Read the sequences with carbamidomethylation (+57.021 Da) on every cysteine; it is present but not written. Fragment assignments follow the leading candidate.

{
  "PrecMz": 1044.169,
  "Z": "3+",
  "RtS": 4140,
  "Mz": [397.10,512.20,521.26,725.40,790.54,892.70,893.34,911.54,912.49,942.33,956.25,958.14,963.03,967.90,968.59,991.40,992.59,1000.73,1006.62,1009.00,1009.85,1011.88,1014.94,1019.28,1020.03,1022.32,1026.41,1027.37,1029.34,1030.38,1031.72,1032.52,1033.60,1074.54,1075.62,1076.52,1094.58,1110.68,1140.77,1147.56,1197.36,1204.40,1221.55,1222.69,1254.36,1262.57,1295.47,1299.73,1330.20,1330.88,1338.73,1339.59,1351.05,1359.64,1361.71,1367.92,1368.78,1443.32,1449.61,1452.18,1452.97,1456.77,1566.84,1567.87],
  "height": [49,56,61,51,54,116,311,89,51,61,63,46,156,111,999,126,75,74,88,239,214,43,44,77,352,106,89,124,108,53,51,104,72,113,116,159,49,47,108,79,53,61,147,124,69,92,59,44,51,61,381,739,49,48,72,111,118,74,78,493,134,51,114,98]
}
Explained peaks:
968.59	y24+++
1452.18	y24++
1338.73	y22++
1076.52	b9-NH3 or y18++
1221.55	y10
991.40	y16++
1222.69	y10 M+1
1075.62	b9-H2O
1074.54	y9
1367.92	b23++
1029.34	b17++
911.54	y8
1361.71	b12
942.33	y15++
512.20	y4
1197.36	y20++
912.49	y8 M+1
725.40	y6
397.10	y3
1110.68	b18++
Top candidate: NNPEPWNKLGPNEQYKFYSVNVDYSK
ID confidence: confident, 99%
Chemical formula: C143H204N36O44
Matched intensity: 41%
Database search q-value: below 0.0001
From protein: Cytochrome c oxidase subunit NDUFA4 (Ndufa4, Q62425)
Protein positions: 49-74
Observed mass: 3129.485 Da
Order not fixed by the main ion series: P3-E4, P5-W6, N7-G10, E13-K16, S19-V20, N21-V22, Y24-K26

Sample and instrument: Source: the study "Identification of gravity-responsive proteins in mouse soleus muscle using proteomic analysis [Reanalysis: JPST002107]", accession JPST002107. The biological source of the sample is Mus musculus. Sample details: strain: C57BL/6J; material: soleus muscle; treatment: hindlimb unloading. Digested with trypsin. Mass spectrometer: LTQ Orbitrap Elite. Fragments were measured at unit resolution, so match them within 0.5 m/z.